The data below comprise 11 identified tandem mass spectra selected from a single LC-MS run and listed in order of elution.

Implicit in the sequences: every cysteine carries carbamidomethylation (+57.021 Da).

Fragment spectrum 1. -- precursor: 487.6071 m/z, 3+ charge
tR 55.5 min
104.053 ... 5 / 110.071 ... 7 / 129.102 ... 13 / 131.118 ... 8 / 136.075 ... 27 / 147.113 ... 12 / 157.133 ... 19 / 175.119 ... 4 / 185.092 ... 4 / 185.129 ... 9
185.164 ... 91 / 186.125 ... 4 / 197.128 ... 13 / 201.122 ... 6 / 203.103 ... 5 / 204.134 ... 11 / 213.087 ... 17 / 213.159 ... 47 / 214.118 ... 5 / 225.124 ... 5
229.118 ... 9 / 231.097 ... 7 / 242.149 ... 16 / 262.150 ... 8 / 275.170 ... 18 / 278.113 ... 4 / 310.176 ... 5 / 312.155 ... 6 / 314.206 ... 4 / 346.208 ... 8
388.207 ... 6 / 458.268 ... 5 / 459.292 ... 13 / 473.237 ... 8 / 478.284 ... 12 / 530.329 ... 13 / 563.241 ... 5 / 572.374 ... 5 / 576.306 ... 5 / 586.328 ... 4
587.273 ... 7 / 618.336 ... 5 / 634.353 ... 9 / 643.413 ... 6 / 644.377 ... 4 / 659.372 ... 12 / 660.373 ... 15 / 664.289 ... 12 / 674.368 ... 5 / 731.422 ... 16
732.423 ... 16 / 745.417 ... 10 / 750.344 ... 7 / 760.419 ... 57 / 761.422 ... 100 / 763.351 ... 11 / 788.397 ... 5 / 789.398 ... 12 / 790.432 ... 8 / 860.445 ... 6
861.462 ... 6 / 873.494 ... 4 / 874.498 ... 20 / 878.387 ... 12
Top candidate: IHHPTTMALIAAGK
Confidence: highly likely, 90%
Mass error: +1.7 ppm
Peak annotations:
104.053  immonium M
110.071  immonium H
129.102  y1-H2O
147.113  y1
186.125  y2-H2O
204.134  y2
275.170  y3
346.208  y4
388.207  b3
459.292  y5
572.374  y6
643.413  y7
674.368  y13 2+
Likely co-fragmented peptide: VLTEAAIAGK (2+), giving b2 213.159, b3 314.206, y6 530.329, y7 659.372, y8 760.419

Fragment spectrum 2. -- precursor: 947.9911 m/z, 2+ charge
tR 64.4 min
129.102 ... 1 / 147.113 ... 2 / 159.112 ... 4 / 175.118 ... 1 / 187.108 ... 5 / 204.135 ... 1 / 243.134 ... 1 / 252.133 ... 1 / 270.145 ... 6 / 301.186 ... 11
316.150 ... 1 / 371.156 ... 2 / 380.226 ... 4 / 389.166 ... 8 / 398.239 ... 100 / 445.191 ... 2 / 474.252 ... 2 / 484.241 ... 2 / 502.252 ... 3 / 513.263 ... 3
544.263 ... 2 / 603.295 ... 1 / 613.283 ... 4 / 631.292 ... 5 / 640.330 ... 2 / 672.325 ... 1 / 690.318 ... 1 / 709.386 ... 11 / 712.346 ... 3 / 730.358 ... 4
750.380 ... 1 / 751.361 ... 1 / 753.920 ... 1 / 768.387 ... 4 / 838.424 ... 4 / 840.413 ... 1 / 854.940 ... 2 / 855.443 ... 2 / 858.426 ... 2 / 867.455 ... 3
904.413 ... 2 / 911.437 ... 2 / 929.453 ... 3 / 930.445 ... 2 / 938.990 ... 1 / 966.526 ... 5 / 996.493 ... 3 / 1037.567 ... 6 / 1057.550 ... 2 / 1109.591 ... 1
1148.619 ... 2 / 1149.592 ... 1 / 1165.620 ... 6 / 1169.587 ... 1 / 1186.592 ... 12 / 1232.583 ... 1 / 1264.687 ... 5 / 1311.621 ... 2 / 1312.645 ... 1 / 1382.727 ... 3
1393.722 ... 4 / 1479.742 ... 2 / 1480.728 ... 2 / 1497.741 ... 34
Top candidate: SVSDIEVQAKEPVDPPGK
Confidence: almost certain, 99%
Mass error: -0.4 ppm
Peak annotations:
129.102  y1-H2O
147.113  y1
159.112  a2
187.108  b2
204.135  y2
243.134  internal IE
252.133  internal PPG
301.186  y3
316.150  internal SDI
371.156  b4-H2O
380.226  y4-H2O
389.166  b4
398.239  y4
445.191  internal SDIE
474.252  a5
484.241  b5-H2O
502.252  b5
513.263  y5
603.295  a6
613.283  b6-H2O
631.292  b6
709.386  y7
712.346  b7-H2O
730.358  b7
753.920  y14 2+
838.424  y8
840.413  b8-H2O
854.940  y16 2+
855.443  y16 2+ isotope
858.426  b8
911.437  b9-H2O
929.453  b9
938.990  parent-H2O 2+
966.526  y9
1037.567  y10
1057.550  b10
1165.620  y11
1186.592  b11
1264.687  y12
1382.727  b13
1393.722  y13
1479.742  b14-H2O
1480.728  b14-NH3
1497.741  b14

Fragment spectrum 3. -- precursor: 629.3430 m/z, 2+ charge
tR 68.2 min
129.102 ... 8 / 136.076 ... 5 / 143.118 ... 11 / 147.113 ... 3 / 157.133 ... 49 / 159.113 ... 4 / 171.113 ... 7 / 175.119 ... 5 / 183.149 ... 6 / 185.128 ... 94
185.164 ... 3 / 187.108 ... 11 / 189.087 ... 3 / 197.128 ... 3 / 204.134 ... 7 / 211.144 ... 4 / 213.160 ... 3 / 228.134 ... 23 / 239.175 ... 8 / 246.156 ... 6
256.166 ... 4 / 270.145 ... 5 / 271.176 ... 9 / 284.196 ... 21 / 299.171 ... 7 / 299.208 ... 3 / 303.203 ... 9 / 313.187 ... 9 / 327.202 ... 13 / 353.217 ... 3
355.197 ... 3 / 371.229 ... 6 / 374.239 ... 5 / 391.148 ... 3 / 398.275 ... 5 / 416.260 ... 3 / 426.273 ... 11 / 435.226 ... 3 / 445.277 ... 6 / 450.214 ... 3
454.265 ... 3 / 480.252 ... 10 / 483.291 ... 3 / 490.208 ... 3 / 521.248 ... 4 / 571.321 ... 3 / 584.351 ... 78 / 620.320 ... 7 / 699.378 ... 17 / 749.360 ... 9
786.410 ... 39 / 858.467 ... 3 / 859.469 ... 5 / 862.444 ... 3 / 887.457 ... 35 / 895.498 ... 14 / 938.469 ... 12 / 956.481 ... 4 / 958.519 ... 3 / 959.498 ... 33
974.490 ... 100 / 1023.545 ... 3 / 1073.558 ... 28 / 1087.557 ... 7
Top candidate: ALVSTSDPAGLAR
Confidence: almost certain, 99%
Mass error: -0.8 ppm
Peak annotations:
157.133  a2
159.113  internal VS-CO
175.119  y1
185.128  b2
185.164  internal LV-CO
187.108  internal VS
189.087  internal ST
213.160  internal LV
246.156  y2
284.196  b3
313.187  internal AGLA
353.217  b4-H2O
371.229  b4
391.148  internal STSD
416.260  y4
435.226  y9-H2O 2+
454.265  b5-H2O
584.351  y6
699.378  y7
786.410  y8
887.457  y9
956.481  y10-H2O
974.490  y10
1073.558  y11
Likely co-fragmented peptide: AVGAPIEVAGM[Oxidation]AR (2+), giving b2 171.113, b3 228.134, b4 299.171, y4 450.214, y5 521.248, y6 620.320, y7 749.360, y8 862.444, y9 959.498, y11 1087.557

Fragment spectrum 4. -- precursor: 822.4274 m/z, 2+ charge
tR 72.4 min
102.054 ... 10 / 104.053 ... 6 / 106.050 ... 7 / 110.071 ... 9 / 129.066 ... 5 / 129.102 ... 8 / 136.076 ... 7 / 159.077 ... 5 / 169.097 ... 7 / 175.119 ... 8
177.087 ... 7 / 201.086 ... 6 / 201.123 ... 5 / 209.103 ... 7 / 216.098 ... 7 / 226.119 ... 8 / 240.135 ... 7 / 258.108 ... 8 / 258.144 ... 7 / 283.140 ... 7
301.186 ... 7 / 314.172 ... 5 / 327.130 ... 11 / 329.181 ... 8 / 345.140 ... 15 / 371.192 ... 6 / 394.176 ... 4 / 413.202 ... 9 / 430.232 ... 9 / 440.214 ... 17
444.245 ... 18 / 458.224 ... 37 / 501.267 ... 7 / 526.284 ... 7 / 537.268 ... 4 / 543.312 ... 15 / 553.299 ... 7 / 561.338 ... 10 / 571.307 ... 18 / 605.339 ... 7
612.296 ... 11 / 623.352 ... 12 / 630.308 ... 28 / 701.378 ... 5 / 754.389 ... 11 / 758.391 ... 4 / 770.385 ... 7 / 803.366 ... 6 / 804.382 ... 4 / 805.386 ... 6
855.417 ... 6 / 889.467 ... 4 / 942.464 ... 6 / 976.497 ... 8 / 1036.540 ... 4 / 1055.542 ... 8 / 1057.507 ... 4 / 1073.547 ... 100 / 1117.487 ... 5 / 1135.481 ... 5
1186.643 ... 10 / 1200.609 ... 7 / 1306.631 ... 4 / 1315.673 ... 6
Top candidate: LSGAELPSSTKEPQSL
Confidence: almost certain, 99%
Mass error: -0.7 ppm
Peak annotations:
102.054  immonium E
129.066  internal GA
201.086  internal AE
201.123  b2
216.098  internal QS
226.119  internal PQ
240.135  b3-H2O
258.108  internal GAE
258.144  b3
301.186  a4
314.172  internal AEL
329.181  b4
345.140  internal SGAE
371.192  internal GAEL
430.232  a5
440.214  b5-H2O
444.245  y4
458.224  b5
501.267  internal PSSTK
543.312  a6
553.299  b6-H2O
571.307  b6
630.308  internal PSSTKE
701.378  y6
889.467  y8
976.497  y9
1055.542  y10-H2O
1073.547  y10
1200.609  b12
1315.673  y12

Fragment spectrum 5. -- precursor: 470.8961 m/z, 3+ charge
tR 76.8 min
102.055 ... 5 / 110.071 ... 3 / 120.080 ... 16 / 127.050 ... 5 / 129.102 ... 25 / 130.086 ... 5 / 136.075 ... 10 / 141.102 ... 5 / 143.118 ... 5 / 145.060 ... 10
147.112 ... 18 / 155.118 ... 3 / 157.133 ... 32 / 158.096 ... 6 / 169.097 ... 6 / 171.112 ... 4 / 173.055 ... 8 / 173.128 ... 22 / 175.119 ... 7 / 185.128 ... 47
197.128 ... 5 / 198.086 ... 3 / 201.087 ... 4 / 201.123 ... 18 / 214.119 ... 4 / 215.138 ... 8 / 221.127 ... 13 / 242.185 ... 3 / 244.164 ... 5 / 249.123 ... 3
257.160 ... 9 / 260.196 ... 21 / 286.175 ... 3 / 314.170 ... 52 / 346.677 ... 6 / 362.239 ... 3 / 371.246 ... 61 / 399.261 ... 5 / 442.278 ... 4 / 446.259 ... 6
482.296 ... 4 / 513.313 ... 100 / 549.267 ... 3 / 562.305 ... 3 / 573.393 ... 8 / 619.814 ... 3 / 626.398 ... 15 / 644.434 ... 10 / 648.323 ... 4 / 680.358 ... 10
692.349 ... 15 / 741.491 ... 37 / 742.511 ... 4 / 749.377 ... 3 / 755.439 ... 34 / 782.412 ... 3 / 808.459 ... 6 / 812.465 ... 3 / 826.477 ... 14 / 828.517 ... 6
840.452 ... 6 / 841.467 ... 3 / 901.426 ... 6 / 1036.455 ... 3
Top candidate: DGDDSIKSFADLK
Confidence: highly likely, 90%
Mass error: -0.7 ppm
Peak annotations:
120.080  immonium F
129.102  y1-H2O
130.086  y1-NH3
145.060  a2
147.112  y1
173.055  b2
242.185  y2-H2O
260.196  y2
446.259  y4
562.305  y10 2+
619.814  y11 2+
648.323  y12 2+
680.358  y6
808.459  y7
1036.455  b10
Likely co-fragmented peptide: LAEIPGLAR (2+), giving y1 175.119, b2 185.128, b3 314.170, y5 513.313, y6 626.398, y7 755.439, y8 826.477

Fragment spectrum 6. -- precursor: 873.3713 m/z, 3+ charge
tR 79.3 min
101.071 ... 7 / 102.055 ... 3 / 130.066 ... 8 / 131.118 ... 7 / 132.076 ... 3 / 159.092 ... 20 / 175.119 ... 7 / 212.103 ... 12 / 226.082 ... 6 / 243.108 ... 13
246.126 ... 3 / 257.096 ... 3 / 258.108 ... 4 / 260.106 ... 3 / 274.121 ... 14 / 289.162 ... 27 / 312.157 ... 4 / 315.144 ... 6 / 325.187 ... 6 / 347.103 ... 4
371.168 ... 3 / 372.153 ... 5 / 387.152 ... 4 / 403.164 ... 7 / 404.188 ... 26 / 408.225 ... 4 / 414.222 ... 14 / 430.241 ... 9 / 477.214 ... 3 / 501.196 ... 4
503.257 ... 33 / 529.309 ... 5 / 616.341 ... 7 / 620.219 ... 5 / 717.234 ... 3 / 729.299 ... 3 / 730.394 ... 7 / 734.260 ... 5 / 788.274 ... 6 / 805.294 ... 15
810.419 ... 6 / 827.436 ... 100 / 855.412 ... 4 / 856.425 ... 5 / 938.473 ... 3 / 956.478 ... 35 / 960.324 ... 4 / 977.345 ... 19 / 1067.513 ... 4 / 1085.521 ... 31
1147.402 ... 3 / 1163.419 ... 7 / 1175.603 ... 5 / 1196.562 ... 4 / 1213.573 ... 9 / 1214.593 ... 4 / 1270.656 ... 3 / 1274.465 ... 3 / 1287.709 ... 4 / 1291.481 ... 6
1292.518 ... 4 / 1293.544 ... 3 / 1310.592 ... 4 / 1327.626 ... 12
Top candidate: LCEGCNAGDWQNQEEPNIVDNR
Confidence: almost certain, 99%
Mass error: -0.0 ppm
Peak annotations:
101.071  immonium Q
102.055  immonium E
159.092  immonium W
175.119  y1
212.103  internal PN
243.108  internal QN
246.126  a2
258.108  internal QE
274.121  b2
289.162  y2
315.144  internal WQ
325.187  internal PNI
347.103  internal CEG
371.168  internal QNQ
372.153  internal NQE
387.152  internal QEE
403.164  b3
404.188  y3
414.222  y7 2+
501.196  internal NQEE
503.257  y4
616.341  y5
620.219  b5
717.234  b6-NH3
734.260  b6
788.274  b7-NH3
805.294  b7
827.436  y7
938.473  y8-H2O
956.478  y8
960.324  b9-NH3
977.345  b9
1067.513  y9-H2O
1085.521  y9
1163.419  b10
1196.562  y10-NH3
1213.573  y10
1274.465  b11-NH3
1291.481  b11
1310.592  y11-NH3
1327.626  y11

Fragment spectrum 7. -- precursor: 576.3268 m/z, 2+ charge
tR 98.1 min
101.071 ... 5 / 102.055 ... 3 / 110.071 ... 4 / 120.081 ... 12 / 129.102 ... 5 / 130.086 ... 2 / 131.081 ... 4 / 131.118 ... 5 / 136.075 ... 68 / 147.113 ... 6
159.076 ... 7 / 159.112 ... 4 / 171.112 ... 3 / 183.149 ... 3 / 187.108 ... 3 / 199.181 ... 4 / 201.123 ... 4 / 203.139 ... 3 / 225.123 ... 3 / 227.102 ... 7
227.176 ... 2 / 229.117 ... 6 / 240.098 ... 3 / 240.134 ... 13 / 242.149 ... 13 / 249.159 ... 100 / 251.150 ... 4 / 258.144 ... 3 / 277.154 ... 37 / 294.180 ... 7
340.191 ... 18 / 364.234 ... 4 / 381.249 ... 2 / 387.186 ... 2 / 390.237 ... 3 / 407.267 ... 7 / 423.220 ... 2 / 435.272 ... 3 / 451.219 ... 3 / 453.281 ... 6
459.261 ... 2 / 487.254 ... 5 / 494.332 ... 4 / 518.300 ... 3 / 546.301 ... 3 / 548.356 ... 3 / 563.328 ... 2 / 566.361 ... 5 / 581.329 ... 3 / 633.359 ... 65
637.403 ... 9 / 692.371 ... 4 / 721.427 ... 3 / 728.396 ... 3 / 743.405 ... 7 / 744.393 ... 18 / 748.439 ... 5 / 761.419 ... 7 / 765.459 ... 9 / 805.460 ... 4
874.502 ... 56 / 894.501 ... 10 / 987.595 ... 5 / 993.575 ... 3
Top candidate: ASVEQALLHIA
Confidence: highly likely, 90%
Mass error: +3.8 ppm
Peak annotations:
101.071  immonium Q
102.055  immonium E
110.071  immonium H
131.081  a2
159.076  b2
203.139  y2
240.134  b3-H2O
258.144  b3
387.186  b4
435.272  y4-H2O
453.281  y4
566.361  y5
637.403  y6
748.439  y7-NH3
765.459  y7
894.501  y8
993.575  y9
Likely co-fragmented peptide: YILQPEIFK (2+), giving y1 147.113, b2 277.154, y2 294.180, b3 390.237, y3 407.267, y5 633.359, b6 744.393, y6 761.419, y7 874.502

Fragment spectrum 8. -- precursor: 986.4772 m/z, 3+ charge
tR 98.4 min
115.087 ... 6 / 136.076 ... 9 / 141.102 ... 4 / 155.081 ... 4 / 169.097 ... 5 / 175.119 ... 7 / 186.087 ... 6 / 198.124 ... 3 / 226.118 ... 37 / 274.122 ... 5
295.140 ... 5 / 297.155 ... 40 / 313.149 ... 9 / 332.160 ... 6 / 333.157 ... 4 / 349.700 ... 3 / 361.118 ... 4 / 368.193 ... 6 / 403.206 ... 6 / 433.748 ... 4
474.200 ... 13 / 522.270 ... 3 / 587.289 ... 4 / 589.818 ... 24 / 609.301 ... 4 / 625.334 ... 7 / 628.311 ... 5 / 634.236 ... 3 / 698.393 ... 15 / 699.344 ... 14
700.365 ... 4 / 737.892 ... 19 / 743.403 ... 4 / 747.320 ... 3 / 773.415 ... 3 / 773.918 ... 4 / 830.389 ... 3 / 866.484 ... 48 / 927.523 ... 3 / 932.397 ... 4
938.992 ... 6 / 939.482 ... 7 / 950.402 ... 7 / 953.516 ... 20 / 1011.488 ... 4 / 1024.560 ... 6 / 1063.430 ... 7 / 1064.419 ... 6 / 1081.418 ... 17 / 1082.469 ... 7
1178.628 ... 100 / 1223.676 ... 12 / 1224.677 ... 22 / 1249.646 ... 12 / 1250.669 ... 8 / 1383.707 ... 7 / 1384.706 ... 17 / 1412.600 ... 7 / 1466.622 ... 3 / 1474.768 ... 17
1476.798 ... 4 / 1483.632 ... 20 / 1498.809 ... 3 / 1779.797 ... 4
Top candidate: GQFTGGCELMPAYAPQAPGASPAPQQAVR
Confidence: highly likely, 90%
Mass error: +4.7 ppm
Peak annotations:
136.076  immonium Y
141.102  internal PA-CO
155.081  internal PG
169.097  internal PA
175.119  y1
186.087  b2
198.124  internal PQ-CO
226.118  internal PQ
297.155  internal APQ
313.149  internal PGAS
332.160  internal PAY
333.157  b3
349.700  y6 2+
368.193  internal APQA
433.748  y8 2+
474.200  b5-NH3
522.270  internal PAPQQ
589.818  y12 2+
625.334  y13 2+
628.311  internal PAYAPQ
698.393  y6
737.892  y15 2+
773.415  y16 2+
773.918  y16 2+ isotope
866.484  y8
932.397  b9-H2O
938.992  y19 2+
950.402  b9
953.516  y9
1024.560  y10
1063.430  b10-H2O
1064.419  b10-NH3
1178.628  y12
1412.600  b13
1466.622  b14-NH3
1474.768  y15
1483.632  b14
1779.797  b17

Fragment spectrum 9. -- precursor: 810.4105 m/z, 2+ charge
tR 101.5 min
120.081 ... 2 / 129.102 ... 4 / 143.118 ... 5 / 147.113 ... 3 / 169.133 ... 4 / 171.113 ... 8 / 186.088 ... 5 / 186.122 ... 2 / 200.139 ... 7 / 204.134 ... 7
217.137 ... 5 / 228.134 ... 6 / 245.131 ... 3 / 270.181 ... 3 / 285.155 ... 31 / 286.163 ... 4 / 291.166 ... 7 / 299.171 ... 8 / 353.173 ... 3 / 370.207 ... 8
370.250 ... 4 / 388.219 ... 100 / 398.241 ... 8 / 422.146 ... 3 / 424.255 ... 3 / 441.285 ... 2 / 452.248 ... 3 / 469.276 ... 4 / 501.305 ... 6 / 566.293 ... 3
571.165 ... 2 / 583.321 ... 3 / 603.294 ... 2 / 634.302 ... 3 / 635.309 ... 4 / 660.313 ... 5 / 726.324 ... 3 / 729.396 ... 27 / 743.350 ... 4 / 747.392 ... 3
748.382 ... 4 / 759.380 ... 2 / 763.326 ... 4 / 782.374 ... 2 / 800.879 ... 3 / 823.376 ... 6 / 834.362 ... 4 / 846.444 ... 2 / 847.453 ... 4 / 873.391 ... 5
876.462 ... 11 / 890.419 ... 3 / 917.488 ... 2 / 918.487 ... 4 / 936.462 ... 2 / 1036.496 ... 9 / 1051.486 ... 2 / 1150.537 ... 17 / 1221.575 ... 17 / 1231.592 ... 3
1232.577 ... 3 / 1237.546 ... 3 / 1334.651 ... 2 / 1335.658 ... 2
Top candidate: VANLANCFPMIPSGK via the M+1 peak
Confidence: highly likely, 90%
Peak annotations:
120.081  immonium F
129.102  y1-H2O
143.118  a2
147.113  y1
171.113  b2
186.088  internal AN
186.122  y2-H2O
200.139  internal NL-CO
204.134  y2
228.134  internal NL
245.131  internal FP
285.155  b3
291.166  y3
299.171  internal ANL
370.207  y4-H2O
388.219  y4
398.241  b4
422.146  internal NCF
452.248  b5-NH3
469.276  b5
501.305  y5
566.293  b6-NH3
583.321  b6
726.324  b7-NH3
729.396  y7
743.350  b7
873.391  b8-NH3
876.462  y8
890.419  b8
1036.496  y9
1150.537  y10
1221.575  y11
1231.592  b11
1334.651  y12
1335.658  y12 isotope

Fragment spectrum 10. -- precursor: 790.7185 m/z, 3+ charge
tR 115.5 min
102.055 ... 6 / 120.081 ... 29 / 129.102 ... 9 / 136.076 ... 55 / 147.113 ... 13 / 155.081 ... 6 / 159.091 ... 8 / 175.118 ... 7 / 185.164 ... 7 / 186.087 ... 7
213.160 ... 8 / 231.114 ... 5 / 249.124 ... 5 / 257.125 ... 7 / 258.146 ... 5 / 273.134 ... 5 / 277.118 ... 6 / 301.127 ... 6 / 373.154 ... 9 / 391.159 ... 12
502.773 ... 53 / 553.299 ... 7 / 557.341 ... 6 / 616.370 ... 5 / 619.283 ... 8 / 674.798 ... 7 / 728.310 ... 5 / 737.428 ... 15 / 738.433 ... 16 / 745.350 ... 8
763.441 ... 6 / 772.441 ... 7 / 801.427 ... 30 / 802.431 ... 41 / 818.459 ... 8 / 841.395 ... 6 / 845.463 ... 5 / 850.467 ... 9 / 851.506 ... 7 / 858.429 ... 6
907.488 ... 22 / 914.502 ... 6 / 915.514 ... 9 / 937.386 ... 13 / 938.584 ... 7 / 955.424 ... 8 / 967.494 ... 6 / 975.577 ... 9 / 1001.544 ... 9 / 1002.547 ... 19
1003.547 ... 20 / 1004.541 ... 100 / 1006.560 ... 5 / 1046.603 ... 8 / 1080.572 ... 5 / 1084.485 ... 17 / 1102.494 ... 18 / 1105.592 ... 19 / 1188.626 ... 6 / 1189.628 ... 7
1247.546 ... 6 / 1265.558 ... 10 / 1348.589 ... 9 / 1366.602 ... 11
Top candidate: ESGPYGHINFYTPGSFENLLK
Confidence: almost certain, 99%
Mass error: +0.4 ppm
Peak annotations:
102.055  a1
120.081  immonium F
129.102  y1-H2O
136.076  immonium Y
147.113  y1
155.081  internal GP
502.773  y9 2+
553.299  y10 2+
616.370  y5
674.798  b12-H2O 2+
728.310  b7
763.441  y6
841.395  b8
850.467  y7
907.488  y8
955.424  b9
1004.541  y9
1084.485  b10-H2O
1102.494  b10
1105.592  y10
1247.546  b11-H2O
1265.558  b11
1348.589  b12-H2O
1366.602  b12
Likely co-fragmented peptide: EFNWSLPM[Oxidation]PTIAR (2+), giving y1 175.118, b2 277.118, b3 391.159, y5 557.341, y7 801.427, y9 1001.544

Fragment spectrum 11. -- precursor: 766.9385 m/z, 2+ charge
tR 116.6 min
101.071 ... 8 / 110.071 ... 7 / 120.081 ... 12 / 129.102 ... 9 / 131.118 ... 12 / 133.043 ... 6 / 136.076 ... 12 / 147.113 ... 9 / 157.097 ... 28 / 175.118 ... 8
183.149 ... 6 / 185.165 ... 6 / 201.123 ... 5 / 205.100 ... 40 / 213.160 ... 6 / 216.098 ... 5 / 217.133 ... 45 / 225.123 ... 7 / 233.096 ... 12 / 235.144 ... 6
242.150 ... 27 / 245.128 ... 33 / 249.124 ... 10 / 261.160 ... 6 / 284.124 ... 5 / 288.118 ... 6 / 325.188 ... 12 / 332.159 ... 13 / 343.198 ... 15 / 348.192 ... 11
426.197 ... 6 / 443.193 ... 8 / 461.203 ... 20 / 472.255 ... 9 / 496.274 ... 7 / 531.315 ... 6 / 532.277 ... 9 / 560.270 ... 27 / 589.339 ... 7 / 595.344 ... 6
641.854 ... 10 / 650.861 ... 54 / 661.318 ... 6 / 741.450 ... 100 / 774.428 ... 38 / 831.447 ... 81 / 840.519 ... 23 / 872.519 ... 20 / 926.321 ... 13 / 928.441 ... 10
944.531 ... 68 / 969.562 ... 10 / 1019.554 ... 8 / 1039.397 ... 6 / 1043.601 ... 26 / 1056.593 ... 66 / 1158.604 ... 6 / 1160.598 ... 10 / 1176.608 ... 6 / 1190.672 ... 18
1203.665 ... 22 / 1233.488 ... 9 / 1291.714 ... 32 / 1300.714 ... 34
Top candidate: LQTFVLGPGFGIGAR
Confidence: highly likely, 90%
Mass error: +7.4 ppm
Peak annotations:
101.071  immonium Q
120.081  immonium F
175.118  y1
225.123  b2-NH3
242.150  b2
325.188  b3-H2O
343.198  b3
348.192  internal TFV
472.255  b4-H2O
589.339  b5
774.428  y8
831.447  y9
944.531  y10
1043.601  y11
1190.672  y12
1291.714  y13
Likely co-fragmented peptide: TMPFSEVPLGDIVK (2+), giving y1 147.113, b2 233.096, y5 531.315, y7 741.450, y8 840.519, y9 969.562, y10 1056.593, y11 1203.665, y12 1300.714

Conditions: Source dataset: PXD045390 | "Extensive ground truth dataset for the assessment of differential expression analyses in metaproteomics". The enzyme used for digestion was trypsin. The instrument in this experiment was Orbitrap Exploris 480; ions were fragmented by HCD.